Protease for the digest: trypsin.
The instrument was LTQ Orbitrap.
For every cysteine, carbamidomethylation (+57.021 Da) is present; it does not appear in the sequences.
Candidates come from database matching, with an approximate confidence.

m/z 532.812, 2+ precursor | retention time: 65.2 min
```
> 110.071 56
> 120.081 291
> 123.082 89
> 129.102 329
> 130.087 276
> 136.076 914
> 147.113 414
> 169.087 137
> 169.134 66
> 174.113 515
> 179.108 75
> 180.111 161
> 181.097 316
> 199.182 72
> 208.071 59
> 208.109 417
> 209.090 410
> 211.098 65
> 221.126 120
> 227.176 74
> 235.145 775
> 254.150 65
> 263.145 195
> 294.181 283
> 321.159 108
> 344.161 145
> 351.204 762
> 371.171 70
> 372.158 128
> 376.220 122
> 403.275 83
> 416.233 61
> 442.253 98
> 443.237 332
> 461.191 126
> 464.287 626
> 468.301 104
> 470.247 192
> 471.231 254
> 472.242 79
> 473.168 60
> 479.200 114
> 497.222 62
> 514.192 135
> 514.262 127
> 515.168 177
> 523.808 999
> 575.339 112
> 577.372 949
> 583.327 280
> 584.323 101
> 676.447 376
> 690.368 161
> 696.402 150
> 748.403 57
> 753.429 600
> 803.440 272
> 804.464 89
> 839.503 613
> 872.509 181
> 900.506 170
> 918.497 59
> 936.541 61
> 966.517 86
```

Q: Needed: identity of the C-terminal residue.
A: K = lysine.

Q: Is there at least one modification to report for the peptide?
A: Nope.

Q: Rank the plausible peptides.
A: QPYVLLGFK
How sure: high
Alternatives: n/a

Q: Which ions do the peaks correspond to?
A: 147.11 -> y(1)+ +K; 294.18 -> y(2)+ +F; 351.20 -> y(3)+ +G; 464.29 -> y(4)+ +L; 577.37 -> y(5)+ +L; 676.45 -> y(6)+ +V; 839.50 -> y(7)+ +Y; 918.50 -> b(8)+; 129.10 -> y(1)-H2O+; 130.09 -> y(1)-NH3+; 208.11 -> b(2)-H2O+; 209.09 -> b(2)-NH3+; 371.17 -> b(3)-H2O+; 372.16 -> b(3)-NH3+; 470.25 -> b(4)-H2O+; 471.23 -> b(4)-NH3+; 583.33 -> b(5)-H2O+; 696.40 -> b(6)-H2O+; 753.43 -> b(7)-H2O+; 900.51 -> b(8)-H2O+; 523.81 -> prec-H2O++; 199.18 -> int. LL-CO; 227.18 -> int. LL; 376.22 -> int. YVL; 120.08 -> Imm-F; 136.08 -> Imm-Y

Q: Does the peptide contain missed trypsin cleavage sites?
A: No missed sites.

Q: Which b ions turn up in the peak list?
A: b8.

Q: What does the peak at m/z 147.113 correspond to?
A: The signal at m/z 147.113 corresponds to y(1)+, namely the last residue (K), charge 1+.

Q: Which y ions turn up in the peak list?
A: y1, y2, y3, y4, y5, y6 and y7.